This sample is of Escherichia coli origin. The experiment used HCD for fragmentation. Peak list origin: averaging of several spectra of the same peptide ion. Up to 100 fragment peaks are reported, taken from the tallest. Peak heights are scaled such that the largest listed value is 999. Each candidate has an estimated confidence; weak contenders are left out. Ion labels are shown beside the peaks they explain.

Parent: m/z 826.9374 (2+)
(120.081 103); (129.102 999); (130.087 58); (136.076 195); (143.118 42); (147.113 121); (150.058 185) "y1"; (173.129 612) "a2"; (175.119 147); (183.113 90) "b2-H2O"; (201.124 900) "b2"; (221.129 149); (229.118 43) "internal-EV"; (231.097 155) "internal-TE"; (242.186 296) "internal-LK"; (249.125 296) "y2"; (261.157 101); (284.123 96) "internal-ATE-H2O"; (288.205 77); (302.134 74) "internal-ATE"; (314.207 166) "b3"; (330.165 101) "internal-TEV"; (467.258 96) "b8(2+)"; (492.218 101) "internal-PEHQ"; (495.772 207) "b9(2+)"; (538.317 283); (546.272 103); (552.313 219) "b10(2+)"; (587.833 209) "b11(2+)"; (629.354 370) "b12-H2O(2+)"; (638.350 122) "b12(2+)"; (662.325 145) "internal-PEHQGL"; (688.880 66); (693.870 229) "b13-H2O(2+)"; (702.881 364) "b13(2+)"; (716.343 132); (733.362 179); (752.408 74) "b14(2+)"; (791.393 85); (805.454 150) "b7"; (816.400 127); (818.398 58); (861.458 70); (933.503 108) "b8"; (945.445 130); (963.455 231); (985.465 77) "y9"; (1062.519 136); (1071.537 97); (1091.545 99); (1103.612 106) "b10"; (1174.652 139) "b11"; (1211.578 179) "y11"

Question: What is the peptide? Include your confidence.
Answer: SLLKPEHQGLATEVM, 0.99

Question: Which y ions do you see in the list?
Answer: y1, y2, y9 and y11.

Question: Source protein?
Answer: Selenide, water dikinase (selD, P16456), residues 192 to 206.

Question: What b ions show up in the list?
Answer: b2, b3, b7, b8, b9, b10, b11, b12, b13 and b14.